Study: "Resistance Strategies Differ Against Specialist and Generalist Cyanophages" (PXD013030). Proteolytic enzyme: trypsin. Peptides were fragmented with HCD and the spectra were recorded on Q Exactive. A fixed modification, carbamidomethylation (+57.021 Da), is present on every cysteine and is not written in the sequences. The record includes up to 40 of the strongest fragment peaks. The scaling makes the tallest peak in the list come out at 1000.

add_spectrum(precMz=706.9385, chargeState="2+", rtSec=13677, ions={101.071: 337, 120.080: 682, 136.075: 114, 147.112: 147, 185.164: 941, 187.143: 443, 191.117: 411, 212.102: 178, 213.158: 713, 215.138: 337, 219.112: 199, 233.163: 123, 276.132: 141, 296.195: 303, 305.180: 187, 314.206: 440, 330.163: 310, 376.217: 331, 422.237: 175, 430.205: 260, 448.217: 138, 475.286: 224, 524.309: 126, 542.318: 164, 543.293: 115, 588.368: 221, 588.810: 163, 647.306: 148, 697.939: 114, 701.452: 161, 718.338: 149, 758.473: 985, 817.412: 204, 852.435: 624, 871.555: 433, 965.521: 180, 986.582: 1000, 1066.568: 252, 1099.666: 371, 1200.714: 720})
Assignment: VLTLDIGLLVAGTK, probability 99%
Modifications: none
Theoretical neutral mass: 1411.8650 Da
Mass error: -1.8 ppm
Precursor neutral mass: 1411.862 Da
Peaks accounted for:
| m/z | ion |
|---|---|
| 147.112 | y1 |
| 185.164 | a2 |
| 187.143 | int(LT-CO) |
| 213.158 | b2 |
| 215.138 | int(LT) |
| 296.195 | b3-H2O |
| 305.180 | y3 |
| 314.206 | b3 |
| 330.163 | int(TLD) |
| 376.217 | y4 |
| 475.286 | y5 |
| 524.309 | b5-H2O |
| 542.318 | b5 |
| 588.368 | y6 |
| 701.452 | y7 |
| 758.473 | y8 |
| 871.555 | y9 |
| 986.582 | y10 |
| 1099.666 | y11 |
| 1200.714 | y12 |
Likely interfering peptide: AFQTIFPWFQK (2+, m/z 706.87): b2 219.112, y3 422.237, b4 448.217, y6 852.435, y7 965.521, y8 1066.568